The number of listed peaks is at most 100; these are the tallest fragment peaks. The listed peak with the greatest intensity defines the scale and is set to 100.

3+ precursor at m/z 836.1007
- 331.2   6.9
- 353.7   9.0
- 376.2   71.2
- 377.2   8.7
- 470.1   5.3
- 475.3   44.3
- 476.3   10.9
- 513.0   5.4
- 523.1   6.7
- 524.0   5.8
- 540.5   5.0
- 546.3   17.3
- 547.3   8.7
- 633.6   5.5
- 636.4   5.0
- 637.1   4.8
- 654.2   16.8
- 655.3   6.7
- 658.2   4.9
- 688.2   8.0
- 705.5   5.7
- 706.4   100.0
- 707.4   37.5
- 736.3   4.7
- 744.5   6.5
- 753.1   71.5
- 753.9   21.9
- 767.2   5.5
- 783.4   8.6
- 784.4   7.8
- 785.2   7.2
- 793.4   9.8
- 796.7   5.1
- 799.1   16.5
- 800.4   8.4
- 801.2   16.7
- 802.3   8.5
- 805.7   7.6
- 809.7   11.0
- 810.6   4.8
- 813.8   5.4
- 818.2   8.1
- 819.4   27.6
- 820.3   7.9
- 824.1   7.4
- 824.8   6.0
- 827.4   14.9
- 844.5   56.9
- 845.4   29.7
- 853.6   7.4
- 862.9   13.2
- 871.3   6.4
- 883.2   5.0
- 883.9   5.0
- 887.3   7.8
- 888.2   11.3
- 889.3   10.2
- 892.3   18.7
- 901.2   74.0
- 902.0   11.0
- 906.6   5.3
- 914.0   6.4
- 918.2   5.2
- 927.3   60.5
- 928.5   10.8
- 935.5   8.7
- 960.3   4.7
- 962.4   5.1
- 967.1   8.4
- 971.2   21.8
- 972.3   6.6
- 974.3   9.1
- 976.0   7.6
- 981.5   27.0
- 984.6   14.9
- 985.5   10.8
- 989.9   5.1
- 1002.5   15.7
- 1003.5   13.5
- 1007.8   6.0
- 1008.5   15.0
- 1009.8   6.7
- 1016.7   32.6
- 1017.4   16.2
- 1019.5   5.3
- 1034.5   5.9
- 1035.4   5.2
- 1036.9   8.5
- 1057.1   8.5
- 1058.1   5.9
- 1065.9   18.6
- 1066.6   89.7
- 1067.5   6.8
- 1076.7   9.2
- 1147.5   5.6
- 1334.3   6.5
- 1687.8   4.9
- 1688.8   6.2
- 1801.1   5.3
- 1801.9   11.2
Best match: ELLNALFSNPMDDNLIC[Carbamidomethyl]AVK[TMT6plex] (99%)
Modifications: carbamidomethylation on C17 and a TMT 6/10/11-plex tag on K20
Monoisotopic mass: 2505.2810 Da
Matched intensity: 52%
Backbone bonds with an ion: 10 of 19
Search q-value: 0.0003
From protein: Polyadenylate-binding protein-interacting protein 1 (PAIP1, Q9H074)
Residues: 302-321
Taxon: Homo sapiens
Residues the ladder does not order: E1-N4, A5-L6, P10-L15
Labelled peaks:
706.4: y4+
901.2: b16++
753.1: y11++
376.2: y1+
927.3: y14++
844.5: b15++
475.3: y2+
707.4: y4+ M+1
1016.7: b18++
819.4: y5+
892.3: b16-H2O++ or b16-NH3++
1065.9: b19++
546.3: y3+
654.2: b6+
1002.5: b9+
809.7: y12++
476.3: y2+ M+1
353.7: y4++
377.2: y1+ M+1
783.4: b7-H2O+
1057.1: b19-H2O++
820.3: y5+ M+1
853.6: y13++
655.3: b6+ M+1
871.3: b8-NH3+
1688.8: y13-NH3+
1019.5: y16++
470.1: b4+
636.4: b6-H2O+
1687.8: b15+

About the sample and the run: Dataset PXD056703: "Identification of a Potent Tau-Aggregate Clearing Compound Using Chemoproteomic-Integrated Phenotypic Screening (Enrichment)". The sample was obtained from Homo sapiens. Recorded for this sample: strain: SH-SY5Y; material: cell lysate; extract: streptavidin enrichment of probe-labelled proteins. Digest: trypsin. Precursors were fragmented using CID; instrument: Orbitrap Fusion Lumos. Fragment tolerance: 0.5 m/z.